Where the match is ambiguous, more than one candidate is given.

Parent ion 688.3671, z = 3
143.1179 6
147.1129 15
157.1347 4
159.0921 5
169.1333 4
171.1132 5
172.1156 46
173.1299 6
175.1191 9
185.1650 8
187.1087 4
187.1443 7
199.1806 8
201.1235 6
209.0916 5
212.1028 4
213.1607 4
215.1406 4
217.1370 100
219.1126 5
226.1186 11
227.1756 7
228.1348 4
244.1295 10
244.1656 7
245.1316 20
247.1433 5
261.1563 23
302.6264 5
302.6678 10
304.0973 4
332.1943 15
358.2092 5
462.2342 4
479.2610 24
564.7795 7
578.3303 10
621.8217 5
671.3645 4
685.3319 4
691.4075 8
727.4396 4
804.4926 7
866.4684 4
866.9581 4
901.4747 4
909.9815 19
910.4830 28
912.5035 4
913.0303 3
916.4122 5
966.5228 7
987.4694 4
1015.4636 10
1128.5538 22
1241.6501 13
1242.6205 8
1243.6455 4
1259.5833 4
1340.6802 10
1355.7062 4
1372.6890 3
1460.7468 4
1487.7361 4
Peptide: MLSEDELRDAVLLVFANK
Match confidence: confident, 99%
Could also be: nothing close
Mods: none
Monoisotopic mass: 2062.0769 Da
Precursor error: +1.3 ppm
Bonds covered: 9 of 17
Protein's organism: Echinococcus multilocularis
Peak identities: {"AV-CO internal": 143.1179, "y1": 147.1129, "AV internal": 171.1132, "LS-CO internal": 173.1299, "VL-CO internal": 185.1650, "LL-CO internal": 199.1806, "LS internal": 201.1235, "VL internal": 213.1607, "a2": 217.1370, "FA internal": 219.1126, "LL internal": 227.1756, "y2-NH3": 244.1295, "b2": 245.1316, "VF internal": 247.1433, "y2": 261.1563, "y3": 332.1943, "y4-NH3": 462.2342, "y4": 479.2610, "y5": 578.3303, "y6": 691.4075, "y7": 804.4926, "y16-NH3++": 901.4747, "y16++": 909.9815, "y16++ isotope": 910.4830, "y17++": 966.5228, "b11": 1259.5833, "b12": 1372.6890}

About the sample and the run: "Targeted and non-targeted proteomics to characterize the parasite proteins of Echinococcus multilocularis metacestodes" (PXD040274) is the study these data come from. The sample originates from Echinococcus multilocularis. Experimental condition: material: metacestode vesicle tissue; method: nanoLC C18, Q Exactive, data-dependent label-free. The enzyme used for digestion was trypsin. MS2 fragmentation method: HCD.